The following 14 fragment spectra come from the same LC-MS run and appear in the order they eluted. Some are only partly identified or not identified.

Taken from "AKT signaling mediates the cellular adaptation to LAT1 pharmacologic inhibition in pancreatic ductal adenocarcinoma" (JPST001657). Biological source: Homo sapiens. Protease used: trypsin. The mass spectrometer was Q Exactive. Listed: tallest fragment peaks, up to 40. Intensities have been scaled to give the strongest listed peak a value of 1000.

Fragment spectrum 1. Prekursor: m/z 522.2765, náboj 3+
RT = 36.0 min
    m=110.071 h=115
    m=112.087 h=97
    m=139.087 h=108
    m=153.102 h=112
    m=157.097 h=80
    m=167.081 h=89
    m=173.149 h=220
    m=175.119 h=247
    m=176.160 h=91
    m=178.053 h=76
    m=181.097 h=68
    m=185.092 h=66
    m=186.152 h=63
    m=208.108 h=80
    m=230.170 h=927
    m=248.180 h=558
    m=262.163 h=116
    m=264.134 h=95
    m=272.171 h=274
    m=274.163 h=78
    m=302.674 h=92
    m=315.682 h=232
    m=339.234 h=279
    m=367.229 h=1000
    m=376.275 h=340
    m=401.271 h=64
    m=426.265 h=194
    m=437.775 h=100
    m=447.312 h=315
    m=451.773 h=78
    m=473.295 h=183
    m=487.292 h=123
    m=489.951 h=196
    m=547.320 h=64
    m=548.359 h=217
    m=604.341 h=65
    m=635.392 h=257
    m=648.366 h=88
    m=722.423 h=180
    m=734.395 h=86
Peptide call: [TMT6plex]-HPT[Phospho]TPSSTAK[TMT6plex]
Posterior probability: 0.70
Also possible: [TMT6plex]-HPTT[Phospho]PSSTAK[TMT6plex], probability 0.25
The fragments leave the site open.
Measured neutral mass: 1563.808 Da
Interpreted peaks (first sequence):
ion	m/z
y_1	376.275
y_2	447.312
y_3	548.359
y_4	635.392
y_5	722.423
b_1	367.229
b_3-H3PO4	547.320
b_3-H3PO4++	274.163
b_4-H3PO4	648.366
a_1	339.234
immonium H	110.071
tag ion	230.170

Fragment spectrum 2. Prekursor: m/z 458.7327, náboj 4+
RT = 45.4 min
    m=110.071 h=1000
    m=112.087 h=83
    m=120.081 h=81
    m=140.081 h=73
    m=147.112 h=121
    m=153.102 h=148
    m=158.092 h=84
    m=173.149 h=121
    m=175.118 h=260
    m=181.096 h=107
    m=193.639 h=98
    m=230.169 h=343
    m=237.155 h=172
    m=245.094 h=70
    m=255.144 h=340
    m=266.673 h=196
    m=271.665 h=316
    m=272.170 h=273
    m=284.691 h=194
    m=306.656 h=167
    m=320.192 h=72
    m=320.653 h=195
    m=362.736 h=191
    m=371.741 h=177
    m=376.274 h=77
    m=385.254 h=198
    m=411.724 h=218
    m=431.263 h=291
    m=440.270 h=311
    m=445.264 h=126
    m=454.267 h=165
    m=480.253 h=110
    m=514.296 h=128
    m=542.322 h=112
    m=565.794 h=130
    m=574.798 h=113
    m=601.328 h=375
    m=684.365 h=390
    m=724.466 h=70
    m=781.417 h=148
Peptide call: [TMT6plex]-SRS[Phospho]PLHPM[Oxidation]SEIPR
Posterior probability: 0.95
Also possible: [TMT6plex]-S[Phospho]RSPLHPM[Oxidation]SEIPR, probability 0.05
The fragments leave the site open.
Precursor error: +0.1 ppm; Measured neutral mass: 1830.902 Da; Order taken from the database: S1-R2, P4-M8
Interpreted peaks (first sequence):
ion	m/z
y_1	175.118
y_2	272.170
y_3	385.254
y_4	514.296
y_5	601.328
b_2++	237.155
b_3++	320.653
y_1-NH3	158.092
y_2-NH3	255.144
y_6-CH4SO	684.365
y_7-CH4SO	781.417
b_3-H3PO4	542.322
b_3-H3PO4++	271.665
b_4-H3PO4++	320.192
b_6-H3PO4++	445.264
PM[Oxidation] internal	245.094
immonium H	110.071
immonium R-NH3	112.087
tag ion	230.169

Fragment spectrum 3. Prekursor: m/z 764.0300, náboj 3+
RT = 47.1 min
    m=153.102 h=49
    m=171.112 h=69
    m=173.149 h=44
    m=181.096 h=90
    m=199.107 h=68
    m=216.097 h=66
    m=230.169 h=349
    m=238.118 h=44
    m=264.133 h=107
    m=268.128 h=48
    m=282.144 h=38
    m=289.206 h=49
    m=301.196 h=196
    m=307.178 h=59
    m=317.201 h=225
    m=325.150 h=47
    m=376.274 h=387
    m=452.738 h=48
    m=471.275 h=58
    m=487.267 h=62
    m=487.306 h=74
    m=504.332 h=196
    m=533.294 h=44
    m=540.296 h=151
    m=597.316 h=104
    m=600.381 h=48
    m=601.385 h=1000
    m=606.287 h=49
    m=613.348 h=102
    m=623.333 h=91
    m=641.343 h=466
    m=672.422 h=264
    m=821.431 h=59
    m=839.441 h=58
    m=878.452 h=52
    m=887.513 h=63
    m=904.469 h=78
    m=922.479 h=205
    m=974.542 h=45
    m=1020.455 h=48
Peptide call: [TMT6plex]-SPGST[Phospho]PTT[Phospho]PTSSQAPQK[TMT6plex]
Posterior probability: 0.45
Also possible: [TMT6plex]-SPGS[Phospho]TPTT[Phospho]PTSSQAPQK[TMT6plex], probability 0.45
The fragments leave the site open.
Measured neutral mass: 2289.068 Da
Interpreted peaks (first sequence):
ion	m/z
y_1	376.274
y_2	504.332
y_3	601.385
y_3++	301.196
y_4	672.422
y_6	887.513
y_7	974.542
b_1	317.201
b_3	471.275
y_2-NH3	487.306
b_4-H2O	540.296
b_5-H3PO4	641.343
b_7-H3PO4	839.441
b_8-H3PO4	1020.455
a_1	289.206
PT-CO internal	171.112
PT-H2O internal	181.096
PT internal	199.107
SQ internal	216.097
tag ion	230.169

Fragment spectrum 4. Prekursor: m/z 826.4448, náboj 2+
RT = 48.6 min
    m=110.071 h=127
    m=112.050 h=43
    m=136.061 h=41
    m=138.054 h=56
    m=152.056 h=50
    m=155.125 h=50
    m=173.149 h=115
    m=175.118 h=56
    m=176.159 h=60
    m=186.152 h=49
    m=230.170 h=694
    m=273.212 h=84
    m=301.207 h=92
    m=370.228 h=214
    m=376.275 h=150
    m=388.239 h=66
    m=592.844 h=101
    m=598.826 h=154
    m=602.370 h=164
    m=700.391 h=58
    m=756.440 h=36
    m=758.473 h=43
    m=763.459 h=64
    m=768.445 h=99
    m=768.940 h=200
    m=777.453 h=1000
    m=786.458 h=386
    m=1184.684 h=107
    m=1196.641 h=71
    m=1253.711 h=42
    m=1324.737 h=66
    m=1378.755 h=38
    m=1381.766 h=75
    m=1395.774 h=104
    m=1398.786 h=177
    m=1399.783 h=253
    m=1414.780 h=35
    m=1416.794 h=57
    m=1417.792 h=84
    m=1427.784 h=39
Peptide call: [TMT6plex]-AS[Phospho]PSLERPEK[TMT6plex]
Posterior probability: 0.98
Also possible: none
Precursor error: +0.2 ppm; Measured neutral mass: 1650.875 Da; Order taken from the database: P3-E6, P8-E9
Interpreted peaks:
ion	m/z
y_1	376.275
y_3	602.370
y_4	758.473
y_8	1184.684
y_8++	592.844
b_1	301.207
y_9-H3PO4	1253.711
b_2-H3PO4	370.228
a_1	273.212
precursor-H3PO4++	777.453
tag ion	230.170

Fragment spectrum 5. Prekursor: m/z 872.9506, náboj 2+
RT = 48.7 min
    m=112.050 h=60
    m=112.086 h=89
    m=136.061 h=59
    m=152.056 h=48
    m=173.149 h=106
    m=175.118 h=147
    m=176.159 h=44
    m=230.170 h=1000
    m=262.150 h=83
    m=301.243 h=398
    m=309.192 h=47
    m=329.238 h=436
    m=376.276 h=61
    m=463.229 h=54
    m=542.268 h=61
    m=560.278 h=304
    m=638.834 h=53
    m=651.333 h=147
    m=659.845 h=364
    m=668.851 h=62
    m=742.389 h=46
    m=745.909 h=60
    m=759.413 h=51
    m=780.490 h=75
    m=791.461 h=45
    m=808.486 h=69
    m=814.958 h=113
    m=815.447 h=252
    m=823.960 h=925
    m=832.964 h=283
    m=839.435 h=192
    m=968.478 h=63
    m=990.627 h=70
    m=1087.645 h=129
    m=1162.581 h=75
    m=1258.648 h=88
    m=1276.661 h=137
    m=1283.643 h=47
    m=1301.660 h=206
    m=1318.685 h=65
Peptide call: [TMT6plex]-VPPREPLS[Phospho]PSNSR
Posterior probability: 0.99
Also possible: none
Precursor error: -0.3 ppm; Measured neutral mass: 1743.887 Da; Order taken from the database: P2-E5, P6-S8, S10-N11
Interpreted peaks:
ion	m/z
y_1	175.118
y_2	262.150
y_4	463.229
y_5	560.278
b_1	329.238
b_5	808.486
y_5-H2O	542.268
y_8-H3PO4	839.435
y_9-H3PO4	968.478
y_12-H3PO4	1318.685
y_12-H3PO4++	659.845
b_5-NH3	791.461
b_8-H3PO4	1087.645
a_1	301.243
a_5	780.490
precursor-H3PO4++	823.960
immonium R-NH3	112.086
tag ion	230.170

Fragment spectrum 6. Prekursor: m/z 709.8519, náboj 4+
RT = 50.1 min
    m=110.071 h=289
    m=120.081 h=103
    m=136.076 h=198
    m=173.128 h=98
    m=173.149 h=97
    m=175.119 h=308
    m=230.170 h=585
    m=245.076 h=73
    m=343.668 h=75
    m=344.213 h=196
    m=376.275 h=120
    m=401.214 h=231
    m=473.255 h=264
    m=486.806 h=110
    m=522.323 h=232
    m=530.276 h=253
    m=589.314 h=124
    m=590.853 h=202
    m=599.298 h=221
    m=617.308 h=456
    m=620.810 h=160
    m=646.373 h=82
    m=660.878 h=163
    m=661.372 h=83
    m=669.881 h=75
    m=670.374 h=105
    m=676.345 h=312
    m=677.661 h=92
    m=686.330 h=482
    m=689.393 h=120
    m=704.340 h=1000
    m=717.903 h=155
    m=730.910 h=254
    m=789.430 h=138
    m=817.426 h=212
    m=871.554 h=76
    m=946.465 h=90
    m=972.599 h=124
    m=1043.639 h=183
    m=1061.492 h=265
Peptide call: [TMT6plex]-NEGSSIEDAQTS[Phospho]QHATLK[TMT6plex]PER
Posterior probability: 0.90
Also possible: [TMT6plex]-NEGSSIEDAQT[Phospho]SQHATLK[TMT6plex]PER, probability 0.10
The fragments leave the site open.
Precursor error: -0.7 ppm; Measured neutral mass: 2835.378 Da; Order taken from the database: A9-Q13, L17-K18, P19-E20
Interpreted peaks (first sequence):
ion	m/z
y_1	175.119
y_3	401.214
y_5	871.554
y_6	972.599
y_6++	486.806
y_7	1043.639
y_7++	522.323
y_8++	590.853
b_1	344.213
b_2	473.255
b_3	530.276
b_4	617.308
b_5	704.340
b_6	817.426
b_7	946.465
b_8	1061.492
y_9-NH3++	646.373
y_10-H3PO4++	689.393
b_4-H2O	599.298
b_5-H2O	686.330
a_4	589.314
a_5	676.345
a_6	789.430
ED internal	245.076
immonium H	110.071
tag ion	230.170

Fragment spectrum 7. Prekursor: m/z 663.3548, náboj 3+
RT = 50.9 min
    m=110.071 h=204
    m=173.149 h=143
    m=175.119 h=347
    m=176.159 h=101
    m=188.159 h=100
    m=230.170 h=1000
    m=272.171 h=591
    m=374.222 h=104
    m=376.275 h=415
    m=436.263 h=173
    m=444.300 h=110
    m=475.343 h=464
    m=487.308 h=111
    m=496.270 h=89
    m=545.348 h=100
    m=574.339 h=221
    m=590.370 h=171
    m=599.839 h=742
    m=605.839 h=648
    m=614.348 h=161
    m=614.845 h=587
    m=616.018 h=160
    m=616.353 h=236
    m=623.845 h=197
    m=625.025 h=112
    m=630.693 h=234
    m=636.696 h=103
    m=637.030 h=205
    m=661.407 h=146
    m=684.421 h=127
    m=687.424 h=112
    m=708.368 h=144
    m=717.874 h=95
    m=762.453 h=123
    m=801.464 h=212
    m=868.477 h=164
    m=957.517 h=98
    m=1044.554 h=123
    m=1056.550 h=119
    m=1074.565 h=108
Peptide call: [TMT6plex]-TLTRTS[Phospho]QETADVK[TMT6plex]
Posterior probability: 0.65
Also possible: [TMT6plex]-TLTRT[Phospho]SQETADVK[TMT6plex], probability 0.30
The fragments leave the site open.
Measured neutral mass: 1987.043 Da
Interpreted peaks (first sequence):
ion	m/z
y_1	376.275
y_2	475.343
y_3	590.370
y_4	661.407
y_5	762.453
b_2	444.300
b_3	545.348
b_4-NH3	684.421
b_6-H3PO4++	436.263
b_11-H3PO4++	708.368
precursor-H3PO4+++	630.693
tag ion	230.170

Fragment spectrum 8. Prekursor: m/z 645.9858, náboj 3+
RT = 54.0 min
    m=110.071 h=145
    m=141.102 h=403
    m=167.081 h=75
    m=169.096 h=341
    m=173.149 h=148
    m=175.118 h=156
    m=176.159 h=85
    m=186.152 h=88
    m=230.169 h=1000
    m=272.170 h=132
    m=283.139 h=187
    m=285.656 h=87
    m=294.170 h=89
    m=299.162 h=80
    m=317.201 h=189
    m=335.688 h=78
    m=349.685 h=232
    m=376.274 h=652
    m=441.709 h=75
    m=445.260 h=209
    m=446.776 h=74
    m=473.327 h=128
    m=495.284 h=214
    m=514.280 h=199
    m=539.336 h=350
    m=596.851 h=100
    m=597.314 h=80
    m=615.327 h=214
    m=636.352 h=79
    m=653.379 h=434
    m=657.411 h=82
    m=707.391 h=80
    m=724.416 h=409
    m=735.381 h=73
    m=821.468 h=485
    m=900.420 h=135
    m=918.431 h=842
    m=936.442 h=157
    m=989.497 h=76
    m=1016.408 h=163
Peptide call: [TMT6plex]-SQS[Phospho]TTSDVPANYK[TMT6plex]
Posterior probability: 0.65
Also possible: [TMT6plex]-SQST[Phospho]TSDVPANYK[TMT6plex], probability 0.15; [TMT6plex]-SQSTT[Phospho]SDVPANYK[TMT6plex], probability 0.10; [TMT6plex]-SQSTTS[Phospho]DVPANYK[TMT6plex], probability 0.05
The fragments leave the site open.
Measured neutral mass: 1934.936 Da
Interpreted peaks (first sequence):
ion	m/z
y_1	376.274
y_2	539.336
y_3	653.379
y_4	724.416
y_5	821.468
b_1	317.201
b_2	445.260
b_7	1016.408
y_3-NH3	636.352
y_4-NH3	707.391
b_3-H3PO4	514.280
b_4-H3PO4	615.327
b_7-H3PO4	918.431
PA-CO internal	141.102
PA internal	169.096
PAN internal	283.139
tag ion	230.169

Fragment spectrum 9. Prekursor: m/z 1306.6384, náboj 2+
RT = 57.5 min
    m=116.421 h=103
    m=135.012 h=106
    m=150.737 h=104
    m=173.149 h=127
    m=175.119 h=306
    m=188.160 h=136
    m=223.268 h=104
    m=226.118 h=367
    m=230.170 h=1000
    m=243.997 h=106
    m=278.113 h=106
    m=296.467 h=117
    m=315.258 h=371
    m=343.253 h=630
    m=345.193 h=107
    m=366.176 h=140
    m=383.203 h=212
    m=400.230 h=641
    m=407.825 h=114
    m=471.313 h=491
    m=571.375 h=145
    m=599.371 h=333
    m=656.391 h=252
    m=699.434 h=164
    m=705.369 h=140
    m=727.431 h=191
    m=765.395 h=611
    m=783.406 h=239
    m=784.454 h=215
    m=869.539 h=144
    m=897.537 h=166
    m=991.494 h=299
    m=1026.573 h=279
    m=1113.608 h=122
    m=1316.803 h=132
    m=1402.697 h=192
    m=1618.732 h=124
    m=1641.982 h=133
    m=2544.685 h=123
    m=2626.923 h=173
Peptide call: [TMT6plex]-LQQGAGLESPQGQPEPGAAS[Phospho]PQR
Posterior probability: 0.98
Also possible: none
Precursor error: +1.1 ppm; Measured neutral mass: 2611.262 Da; Order taken from the database: P10-S20, P21-Q22
Interpreted peaks:
ion	m/z
y_1	175.119
y_3	400.230
b_1	343.253
b_2	471.313
b_3	599.371
b_4	656.391
b_5	727.431
b_6	784.454
b_7	897.537
b_8	1026.573
b_9	1113.608
y_3-NH3	383.203
y_8-H3PO4	765.395
y_10-H3PO4	991.494
a_1	315.258
a_3	571.375
a_5	699.434
a_7	869.539
PQ internal	226.118
tag ion	230.170

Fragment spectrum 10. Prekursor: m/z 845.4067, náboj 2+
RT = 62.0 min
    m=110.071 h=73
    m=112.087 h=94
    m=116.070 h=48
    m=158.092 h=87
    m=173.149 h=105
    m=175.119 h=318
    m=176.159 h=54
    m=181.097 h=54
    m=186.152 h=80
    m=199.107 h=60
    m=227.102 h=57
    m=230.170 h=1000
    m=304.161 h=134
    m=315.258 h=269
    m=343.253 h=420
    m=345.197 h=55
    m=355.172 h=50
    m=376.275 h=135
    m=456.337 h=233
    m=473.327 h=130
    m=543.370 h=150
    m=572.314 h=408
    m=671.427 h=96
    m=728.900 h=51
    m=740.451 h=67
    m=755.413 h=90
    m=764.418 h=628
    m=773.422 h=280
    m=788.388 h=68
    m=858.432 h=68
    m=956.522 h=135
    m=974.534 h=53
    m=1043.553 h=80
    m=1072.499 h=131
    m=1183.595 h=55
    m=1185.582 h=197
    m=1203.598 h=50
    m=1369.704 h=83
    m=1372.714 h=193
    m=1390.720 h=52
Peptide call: [TMT6plex]-ILSQSTDS[Phospho]LNM[Oxidation]R
Posterior probability: 0.70
Also possible: [TMT6plex]-ILSQS[Phospho]TDSLNM[Oxidation]R, probability 0.20; [TMT6plex]-ILSQST[Phospho]DSLNM[Oxidation]R, probability 0.10
The fragments leave the site open.
Measured neutral mass: 1688.799 Da
Interpreted peaks (first sequence):
ion	m/z
y_1	175.119
b_1	343.253
b_2	456.337
b_3	543.370
b_4	671.427
b_7	974.534
y_1-NH3	158.092
b_5-H2O	740.451
b_7-H2O	956.522
b_8-H3PO4	1043.553
a_1	315.258
immonium R-NH3	112.087
tag ion	230.170

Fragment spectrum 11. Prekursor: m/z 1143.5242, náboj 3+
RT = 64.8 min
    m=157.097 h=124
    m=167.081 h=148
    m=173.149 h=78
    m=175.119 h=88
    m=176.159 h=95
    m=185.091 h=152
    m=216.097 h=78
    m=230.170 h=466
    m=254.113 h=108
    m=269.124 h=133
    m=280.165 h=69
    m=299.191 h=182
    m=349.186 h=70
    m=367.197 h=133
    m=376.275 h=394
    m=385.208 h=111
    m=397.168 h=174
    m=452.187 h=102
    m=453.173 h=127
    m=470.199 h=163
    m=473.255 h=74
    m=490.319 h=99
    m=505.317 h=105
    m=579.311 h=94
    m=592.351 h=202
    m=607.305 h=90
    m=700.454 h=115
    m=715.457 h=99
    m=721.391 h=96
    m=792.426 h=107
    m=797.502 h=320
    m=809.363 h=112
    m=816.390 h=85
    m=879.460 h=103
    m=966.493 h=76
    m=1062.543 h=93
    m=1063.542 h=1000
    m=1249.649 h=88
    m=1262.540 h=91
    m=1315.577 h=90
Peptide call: [TMT6plex]-S[Phospho]PISDNSGC[Carbamidomethyl]DAPGNSNPSLSVPSSAESEK[TMT6plex]
Posterior probability: 0.90
Also possible: none
Precursor error: +0.4 ppm; Measured neutral mass: 3427.551 Da; Order taken from the database: P2-I3, S4-D5, N6-L19, S20-V21
Interpreted peaks:
ion	m/z
y_1	376.275
y_2	505.317
y_3	592.351
y_4	721.391
y_5	792.426
y_6	879.460
y_7	966.493
y_8	1063.542
y_10	1249.649
b_1	397.168
b_3	607.305
b_5	809.363
b_11-H3PO4	1315.577
a_3	579.311
PS-CO internal	157.097
PS-H2O internal	167.081
PS internal	185.091
PGN internal	269.124
PSLS internal	385.208
PGNSN internal	470.199
tag ion	230.170

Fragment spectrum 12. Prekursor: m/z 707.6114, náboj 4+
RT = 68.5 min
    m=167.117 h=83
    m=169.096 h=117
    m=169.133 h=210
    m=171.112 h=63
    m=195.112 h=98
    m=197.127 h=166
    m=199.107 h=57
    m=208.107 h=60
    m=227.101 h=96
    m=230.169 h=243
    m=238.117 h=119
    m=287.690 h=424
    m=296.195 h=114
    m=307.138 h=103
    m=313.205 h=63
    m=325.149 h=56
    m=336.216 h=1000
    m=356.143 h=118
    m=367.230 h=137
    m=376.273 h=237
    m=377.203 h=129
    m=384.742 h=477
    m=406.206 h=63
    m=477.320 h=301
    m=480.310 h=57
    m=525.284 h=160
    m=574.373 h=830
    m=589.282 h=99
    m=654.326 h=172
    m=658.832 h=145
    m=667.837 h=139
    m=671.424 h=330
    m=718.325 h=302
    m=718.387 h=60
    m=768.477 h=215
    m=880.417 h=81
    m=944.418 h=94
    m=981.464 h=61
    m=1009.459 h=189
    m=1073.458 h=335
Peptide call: [TMT6plex]-M[Oxidation]PDEPEEPVVAVSS[Phospho]PAVPPPTK[TMT6plex]
Posterior probability: 0.70
Also possible: [TMT6plex]-M[Oxidation]PDEPEEPVVAVS[Phospho]SPAVPPPTK[TMT6plex], probability 0.20
The fragments leave the site open.
Measured neutral mass: 2826.416 Da
Interpreted peaks (first sequence):
ion	m/z
y_1	376.273
y_2	477.320
y_3	574.373
y_3++	287.690
y_4	671.424
y_4++	336.216
y_5	768.477
y_5++	384.742
b_1	377.203
b_3	589.282
b_4	718.325
b_6	944.418
b_7	1073.458
b_3-CH4SO	525.284
b_4-CH4SO	654.326
b_6-CH4SO	880.417
b_7-CH4SO	1009.459
PP-CO internal	167.117
PA internal	169.096
PV-CO internal	169.133
VA internal	171.112
PP internal	195.112
PV internal	197.127
PT internal	199.107
EP internal	227.101
PVV internal	296.195
EPE internal	356.143
PVVA internal	367.230
tag ion	230.169

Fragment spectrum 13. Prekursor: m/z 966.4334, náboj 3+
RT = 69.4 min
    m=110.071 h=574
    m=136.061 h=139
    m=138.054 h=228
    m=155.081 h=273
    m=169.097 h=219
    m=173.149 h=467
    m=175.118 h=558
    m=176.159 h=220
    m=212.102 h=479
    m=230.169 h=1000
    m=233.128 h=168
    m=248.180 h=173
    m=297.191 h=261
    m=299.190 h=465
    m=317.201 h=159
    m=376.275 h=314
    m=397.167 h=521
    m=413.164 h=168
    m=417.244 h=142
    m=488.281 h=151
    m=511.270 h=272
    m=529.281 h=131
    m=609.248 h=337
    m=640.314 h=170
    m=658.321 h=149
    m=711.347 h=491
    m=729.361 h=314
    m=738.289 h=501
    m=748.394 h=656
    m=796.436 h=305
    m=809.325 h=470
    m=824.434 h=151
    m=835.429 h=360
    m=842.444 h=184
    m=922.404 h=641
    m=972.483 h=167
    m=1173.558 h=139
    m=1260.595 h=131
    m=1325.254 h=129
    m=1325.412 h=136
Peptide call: [TMT6plex]-S[Phospho]PDEALPGGLSGC[Carbamidomethyl]SSGSGHSPYALER
Posterior probability: 0.99
Also possible: none
Precursor error: -4.1 ppm; Measured neutral mass: 2896.278 Da; Order taken from the database: P2-D3, P7-S14, G16-G18, P21-Y22, L24-E25
Interpreted peaks:
ion	m/z
y_1	175.118
y_3	417.244
y_4	488.281
y_6	748.394
y_7	835.429
y_8	972.483
y_11	1173.558
y_12	1260.595
b_1	397.167
b_3	609.248
b_4	738.289
b_5	809.325
b_6	922.404
b_3-H3PO4	511.270
b_4-H3PO4	640.314
b_5-H3PO4	711.347
b_6-H3PO4	824.434
PG internal	155.081
PGG internal	212.102
PDEA internal	413.164
immonium H	110.071
tag ion	230.169

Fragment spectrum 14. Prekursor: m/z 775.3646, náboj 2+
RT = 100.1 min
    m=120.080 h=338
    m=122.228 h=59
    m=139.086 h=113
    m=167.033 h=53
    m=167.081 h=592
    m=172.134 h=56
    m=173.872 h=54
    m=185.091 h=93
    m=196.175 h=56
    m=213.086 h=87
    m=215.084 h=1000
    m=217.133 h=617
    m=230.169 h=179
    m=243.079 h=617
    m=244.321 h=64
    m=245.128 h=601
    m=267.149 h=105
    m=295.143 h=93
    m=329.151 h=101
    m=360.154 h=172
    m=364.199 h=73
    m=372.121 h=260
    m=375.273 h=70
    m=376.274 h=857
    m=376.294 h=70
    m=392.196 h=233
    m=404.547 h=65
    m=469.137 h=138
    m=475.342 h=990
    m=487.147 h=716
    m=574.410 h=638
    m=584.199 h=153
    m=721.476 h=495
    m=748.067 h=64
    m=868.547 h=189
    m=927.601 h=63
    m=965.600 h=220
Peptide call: [Acetyl]-S[Phospho]MEDPFFVVK[TMT6plex]
Posterior probability: 0.99
Also possible: none
Precursor error: +0.5 ppm; Measured neutral mass: 1548.715 Da; Order taken from the database: S1-D4
Interpreted peaks:
ion	m/z
y_1	376.274
y_2	475.342
y_3	574.410
y_4	721.476
y_5	868.547
y_6	965.600
b_2-H3PO4	243.079
b_3-H3PO4	372.121
b_4-H3PO4	487.147
b_5-H3PO4	584.199
DP-CO internal	185.091
DP internal	213.086
PF-CO internal	217.133
PF internal	245.128
FF-CO internal	267.149
FF internal	295.143
DPF internal	360.154
PFF internal	392.196
immonium F	120.080
tag ion	230.169